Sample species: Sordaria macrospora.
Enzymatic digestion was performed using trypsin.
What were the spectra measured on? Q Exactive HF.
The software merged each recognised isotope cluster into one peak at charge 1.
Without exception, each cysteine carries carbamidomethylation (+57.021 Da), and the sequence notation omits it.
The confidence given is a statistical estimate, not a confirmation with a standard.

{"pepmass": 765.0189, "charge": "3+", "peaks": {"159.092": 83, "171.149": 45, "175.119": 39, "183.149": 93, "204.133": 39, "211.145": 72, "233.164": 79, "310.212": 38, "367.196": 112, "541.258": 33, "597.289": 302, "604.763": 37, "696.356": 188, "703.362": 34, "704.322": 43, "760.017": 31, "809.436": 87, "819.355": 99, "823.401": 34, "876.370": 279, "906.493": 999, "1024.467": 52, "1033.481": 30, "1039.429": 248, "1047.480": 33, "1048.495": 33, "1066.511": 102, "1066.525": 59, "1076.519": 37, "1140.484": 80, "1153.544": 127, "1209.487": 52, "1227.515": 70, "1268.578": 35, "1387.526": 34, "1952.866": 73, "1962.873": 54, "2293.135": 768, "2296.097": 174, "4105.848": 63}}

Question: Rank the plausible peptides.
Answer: KPDAEYDGYTSCPLVTEYGK
ID confidence: firm, 99%

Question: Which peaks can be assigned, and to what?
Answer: 906.49 y8, 597.29 y5, 876.37 b8, 1039.43 b9, 696.36 y6, 1153.54 y10, 367.20 y3, 819.36 b7, 183.15 PL-28 internal, 809.44 y7, 1140.48 b10, 1952.87 y17, 211.15 PL internal, 1227.52 b11, 1066.53 y9, 1209.49 b11-18, 704.32 b6, 204.13 y2, 310.21 PLV internal, 1387.53 b12, 703.36 PLVTEY internal, 1048.50 y9-18, 541.26 b5